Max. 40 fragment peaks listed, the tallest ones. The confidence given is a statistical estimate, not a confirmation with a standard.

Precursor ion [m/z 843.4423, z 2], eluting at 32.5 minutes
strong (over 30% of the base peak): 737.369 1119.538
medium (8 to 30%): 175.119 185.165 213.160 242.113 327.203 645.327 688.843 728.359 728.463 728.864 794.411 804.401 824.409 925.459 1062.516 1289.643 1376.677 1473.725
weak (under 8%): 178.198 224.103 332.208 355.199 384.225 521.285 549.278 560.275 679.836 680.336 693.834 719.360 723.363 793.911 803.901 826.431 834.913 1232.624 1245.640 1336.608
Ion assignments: 175.12 is y1 | 723.36 is y5 | 824.41 is y6 | 925.46 is y7 | 1062.52 is y8 | 1119.54 is y9 | 560.28 is y9(2+) | 1232.62 is y10 | 1289.64 is y11 | 645.33 is y11(2+) | 1376.68 is y12 | 688.84 is y12(2+) | 1473.73 is y13 | 737.37 is y13(2+) | 793.91 is y14(2+) | 213.16 is b2 | 679.84 is y12-H2O(2+) | 728.36 is y13-H2O(2+) | 185.17 is a2 | 224.10 is int PSG-H2O | 242.11 is int PSG | 355.20 is int LPSG | 549.28 is int PSGIGH | 680.34 is y12-H2O(2+) 13C | 728.86 is y13-H2O(2+) 13C | 794.41 is y14(2+) 13C
Sequence: VLPSGIGHTTNC[Propionamide]FLR
Estimated probability: 70%
Other contenders: other, probability 30%

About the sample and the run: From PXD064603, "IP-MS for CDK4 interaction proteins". Sample organism: Homo sapiens. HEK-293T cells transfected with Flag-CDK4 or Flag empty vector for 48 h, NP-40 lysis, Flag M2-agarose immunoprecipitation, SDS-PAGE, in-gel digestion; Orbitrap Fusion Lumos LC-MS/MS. Experimental condition: strain: HEK-293T; material: cells; genotype: Flag-CDK4 overexpression; treatment: anti-Flag immunoprecipitation; time: 48 h after transfection; extract: Flag M2-agarose pull-down, SDS-PAGE. The digestion used trypsin. The measurements used Orbitrap Fusion Lumos as the mass spectrometer and HCD for fragmentation.